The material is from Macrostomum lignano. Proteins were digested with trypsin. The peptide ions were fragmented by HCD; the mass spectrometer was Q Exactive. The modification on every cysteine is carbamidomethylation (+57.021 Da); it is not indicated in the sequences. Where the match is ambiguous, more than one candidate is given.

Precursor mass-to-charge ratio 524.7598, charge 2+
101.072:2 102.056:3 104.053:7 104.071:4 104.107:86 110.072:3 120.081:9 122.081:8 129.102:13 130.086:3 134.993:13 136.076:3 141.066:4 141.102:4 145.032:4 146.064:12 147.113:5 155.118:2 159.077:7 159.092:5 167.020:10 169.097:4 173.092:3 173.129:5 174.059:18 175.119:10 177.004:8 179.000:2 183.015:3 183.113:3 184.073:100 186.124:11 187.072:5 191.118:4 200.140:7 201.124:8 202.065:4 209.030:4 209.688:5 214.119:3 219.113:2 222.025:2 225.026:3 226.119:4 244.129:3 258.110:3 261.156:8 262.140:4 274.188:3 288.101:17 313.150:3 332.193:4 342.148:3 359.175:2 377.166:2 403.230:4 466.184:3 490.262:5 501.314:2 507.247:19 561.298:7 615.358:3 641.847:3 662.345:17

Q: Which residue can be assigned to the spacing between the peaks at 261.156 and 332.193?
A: The peaks are 71.037 apart, matching alanine (A) with residue mass 71.037.

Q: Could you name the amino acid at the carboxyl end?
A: K, that is, lysine.

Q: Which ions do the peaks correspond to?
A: 147.113 (y1 +K) | 261.156 (y2 +N) | 332.193 (y3 +A) | 403.230 (y4 +A) | 490.262 (y5 +S) | 561.298 (y6 +A) | 662.345 (y7 +T) | 174.059 (b1 +[+42.0106]-M) | 288.101 (b2 +N) | 129.102 (y1-H2O) | 130.086 (y1-NH3) | 244.129 (y2-NH3) | 146.064 (a1) | 359.175 (a3) | 104.053 (Imm-M)

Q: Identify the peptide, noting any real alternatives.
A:
- [+42.0106]-MNVTASAANK | 0.99

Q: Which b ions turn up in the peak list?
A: b1 and b2.

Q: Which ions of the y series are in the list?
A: y1, y2, y3, y4, y5, y6 and y7.

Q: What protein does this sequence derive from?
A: Vacuolar proton pump subunit B (BOX15_Mlig034546g1, A0A267F2C3), residues 1 to 10.